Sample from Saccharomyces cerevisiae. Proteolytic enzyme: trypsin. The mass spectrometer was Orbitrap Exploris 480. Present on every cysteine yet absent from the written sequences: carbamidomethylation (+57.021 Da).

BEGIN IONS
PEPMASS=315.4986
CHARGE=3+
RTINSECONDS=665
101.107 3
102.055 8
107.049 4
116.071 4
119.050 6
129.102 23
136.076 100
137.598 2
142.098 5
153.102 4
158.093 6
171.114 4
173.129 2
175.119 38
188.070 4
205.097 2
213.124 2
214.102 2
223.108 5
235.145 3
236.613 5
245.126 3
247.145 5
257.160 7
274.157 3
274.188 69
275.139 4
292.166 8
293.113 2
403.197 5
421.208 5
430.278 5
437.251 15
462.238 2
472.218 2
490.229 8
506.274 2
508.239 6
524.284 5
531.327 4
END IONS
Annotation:
101.107	a1
102.055	imm E
136.076	imm Y
137.598	y2^2+
158.093	y1-NH3
175.119	y1
257.160	y2-NH3
274.157	b2-H2O
274.188	y2
275.139	b2-NH3
292.166	b2
293.113	int. YE
403.197	b3-H2O
421.208	b3
437.251	y3
490.229	b4-H2O
506.274	y4-H2O
508.239	b4
524.284	y4
Best hit: KYESYVR
Confidence: 99%
Other contenders: none in contention
PTMs: none; Elemental formula: C43H65N11O13; Theoretical neutral mass: 943.4763 Da; Matched intensity: 76%; Bond coverage: 5 of 6; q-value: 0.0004; Source protein: FACT complex subunit SPT16 (SPT16, P32558); Protein's organism: Saccharomyces cerevisiae